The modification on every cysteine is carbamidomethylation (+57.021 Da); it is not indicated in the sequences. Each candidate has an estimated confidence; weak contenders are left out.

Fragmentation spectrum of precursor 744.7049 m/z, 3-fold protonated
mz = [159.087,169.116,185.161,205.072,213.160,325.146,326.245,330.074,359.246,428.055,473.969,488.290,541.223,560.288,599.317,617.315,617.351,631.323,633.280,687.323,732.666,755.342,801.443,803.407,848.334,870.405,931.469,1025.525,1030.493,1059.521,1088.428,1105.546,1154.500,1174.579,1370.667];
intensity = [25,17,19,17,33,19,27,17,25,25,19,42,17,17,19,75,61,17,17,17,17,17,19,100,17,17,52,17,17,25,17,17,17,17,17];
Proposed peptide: VLIASIM(+15.99)GENEQQWEELAR
Match confidence: 0.99
Competing matches: none found
Modified residues: oxidation on M7; Chemical formula: C96H154N26O33S; Calculated mass: 2231.0892 Da; Mass error: +1.6 ppm; Cleavages seen: 9 of 18; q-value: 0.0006; From protein: NAD-dependent dihydropyrimidine dehydrogenase subunit PreA (preA, Q8X643); Measured neutral mass: 2231.093 Da; Order taken from the database: V1-L2, A4-G8, E9-E11, L17-R19
Labelled peaks:
- a2, 185.16
- b2, 213.16
- b3, 326.25
- y3, 359.25
- y4, 488.29
- y5-18, 599.32
- y5, 617.32
- b8, 801.44
- y6, 803.41
- y7, 931.47
- y8, 1059.52

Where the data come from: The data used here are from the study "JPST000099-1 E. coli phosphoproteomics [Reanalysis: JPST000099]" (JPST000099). Species of origin: Escherichia coli. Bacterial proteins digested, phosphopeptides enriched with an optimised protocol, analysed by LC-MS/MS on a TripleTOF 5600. Recorded for this sample: extract: phosphopeptide enrichment. enzyme=trypsin. Instrument used: TripleTOF 5600.